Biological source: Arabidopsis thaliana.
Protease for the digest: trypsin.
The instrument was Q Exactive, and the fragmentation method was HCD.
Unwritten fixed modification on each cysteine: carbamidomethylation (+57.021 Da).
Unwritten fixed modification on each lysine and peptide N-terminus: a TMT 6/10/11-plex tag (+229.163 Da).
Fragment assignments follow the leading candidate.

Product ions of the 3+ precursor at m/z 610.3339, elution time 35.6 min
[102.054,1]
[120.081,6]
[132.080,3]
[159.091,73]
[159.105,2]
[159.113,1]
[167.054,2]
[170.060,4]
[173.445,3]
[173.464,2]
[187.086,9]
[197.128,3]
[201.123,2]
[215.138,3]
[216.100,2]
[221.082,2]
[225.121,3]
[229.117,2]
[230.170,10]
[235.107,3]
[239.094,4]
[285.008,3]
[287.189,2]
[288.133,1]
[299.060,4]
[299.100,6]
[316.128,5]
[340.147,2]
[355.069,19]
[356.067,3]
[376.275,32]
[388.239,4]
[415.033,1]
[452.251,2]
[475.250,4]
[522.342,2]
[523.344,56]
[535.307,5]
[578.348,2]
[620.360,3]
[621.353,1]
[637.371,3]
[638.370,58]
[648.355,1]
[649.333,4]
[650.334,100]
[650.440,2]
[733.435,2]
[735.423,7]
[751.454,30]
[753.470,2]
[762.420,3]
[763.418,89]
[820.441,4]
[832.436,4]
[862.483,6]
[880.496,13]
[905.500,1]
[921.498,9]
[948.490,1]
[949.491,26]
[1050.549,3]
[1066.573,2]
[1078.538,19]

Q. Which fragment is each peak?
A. 102.054 -> imm(E), 120.081 -> imm(F), 159.091 -> imm(W), 201.123 -> int. DL-CO, 229.117 -> int. DL, 230.170 -> tag ion, 287.189 -> b1, 288.133 -> int. WE-CO, 316.128 -> int. WE, 376.275 -> y1, 388.239 -> b2, 523.344 -> y2, 535.307 -> b3, 620.360 -> y3-H2O, 638.370 -> y3, 650.334 -> b4, 735.423 -> a5, 751.454 -> y4, 763.418 -> b5, 862.483 -> y5-H2O, 880.496 -> y5, 921.498 -> a6, 949.491 -> b6, 1050.549 -> a7, 1066.573 -> y6, 1078.538 -> b7

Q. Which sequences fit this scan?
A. GTFDLWELDFK (confidence 0.99)

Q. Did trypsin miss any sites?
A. No missed sites.

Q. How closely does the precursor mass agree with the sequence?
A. Referenced to the computed m/z of 610.3344, the error is -0.8 ppm.

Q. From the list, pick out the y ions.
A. y1, y2, y3, y4, y5 and y6.